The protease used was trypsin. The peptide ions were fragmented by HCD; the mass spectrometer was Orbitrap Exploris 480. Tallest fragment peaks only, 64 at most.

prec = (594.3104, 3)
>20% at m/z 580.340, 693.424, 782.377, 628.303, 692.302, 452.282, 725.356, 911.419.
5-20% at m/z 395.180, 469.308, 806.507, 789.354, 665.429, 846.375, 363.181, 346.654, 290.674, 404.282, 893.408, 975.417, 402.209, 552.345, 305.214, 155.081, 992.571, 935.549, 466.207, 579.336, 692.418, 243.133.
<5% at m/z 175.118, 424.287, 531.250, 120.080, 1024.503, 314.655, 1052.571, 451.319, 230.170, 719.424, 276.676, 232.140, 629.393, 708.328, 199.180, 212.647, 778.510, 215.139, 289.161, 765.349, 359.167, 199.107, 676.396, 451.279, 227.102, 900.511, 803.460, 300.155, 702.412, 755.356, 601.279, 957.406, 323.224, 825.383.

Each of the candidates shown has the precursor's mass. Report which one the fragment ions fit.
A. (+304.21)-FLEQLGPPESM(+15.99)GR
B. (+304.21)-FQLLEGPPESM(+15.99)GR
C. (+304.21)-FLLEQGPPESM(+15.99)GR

Choose B, (+304.21)-FQLLEGPPESM(+15.99)GR.

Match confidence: 0.99
Assignments: 120.080 [Imm-F], 155.081 [internal GP], 175.118 [y1], 199.107 [internal PE-CO], 215.139 [internal LE-CO], 227.102 [internal PE], 232.140 [y2], 243.133 [internal LE], 300.155 [internal LEG], 305.214 [intact tag], 314.655 [y6-CH4SO(2+)], 346.654 [y6(2+)], 363.181 [y7-CH4SO(2+)], 395.180 [y7(2+)], 402.209 [y4-CH4SO], 424.287 [a1], 452.282 [b1], 466.207 [y4], 531.250 [y5-CH4SO], 552.345 [a2], 580.340 [b2], 628.303 [y6-CH4SO], 665.429 [a3], 676.396 [b3-NH3], 692.302 [y6], 693.424 [b3], 725.356 [y7-CH4SO], 778.510 [a4], 782.377 [y8-CH4SO], 789.354 [y7], 806.507 [b4], 846.375 [y8], 911.419 [y9-CH4SO], 935.549 [b5], 957.406 [y9-H2O], 975.417 [y9], 992.571 [b6], 1024.503 [y10-CH4SO]